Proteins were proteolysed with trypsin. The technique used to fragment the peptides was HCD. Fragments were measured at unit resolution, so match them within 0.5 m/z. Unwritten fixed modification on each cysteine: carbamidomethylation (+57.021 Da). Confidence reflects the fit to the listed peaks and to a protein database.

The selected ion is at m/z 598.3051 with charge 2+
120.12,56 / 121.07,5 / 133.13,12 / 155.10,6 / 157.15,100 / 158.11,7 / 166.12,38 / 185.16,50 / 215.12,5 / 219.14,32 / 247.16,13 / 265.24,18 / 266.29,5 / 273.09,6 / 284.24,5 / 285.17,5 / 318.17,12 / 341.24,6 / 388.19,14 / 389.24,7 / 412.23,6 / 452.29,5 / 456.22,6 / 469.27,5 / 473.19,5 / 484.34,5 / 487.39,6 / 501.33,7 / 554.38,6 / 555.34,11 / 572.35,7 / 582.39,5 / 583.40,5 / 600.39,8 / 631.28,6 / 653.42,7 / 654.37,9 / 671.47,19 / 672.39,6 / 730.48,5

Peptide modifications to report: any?
Yes. What should be reported: oxidation on M9.

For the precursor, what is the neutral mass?
1194.596 Da, the result of (m/z minus 1.00728) times 2.

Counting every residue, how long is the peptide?
Residues: 11.

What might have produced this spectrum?
AIVDTNGIM(+15.99)VF [0.99]

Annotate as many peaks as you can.
  120.12 immonium F
  157.15 a2
  166.12 y1
  185.16 b2
  247.16 y2-H2O
  265.24 y2
  284.24 b3
  412.23 y3
  582.39 y5
  653.42 b7-H2O
  654.37 b7-NH3
  671.47 b7
  672.39 b7 M+1

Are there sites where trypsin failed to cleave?
No missed cleavages.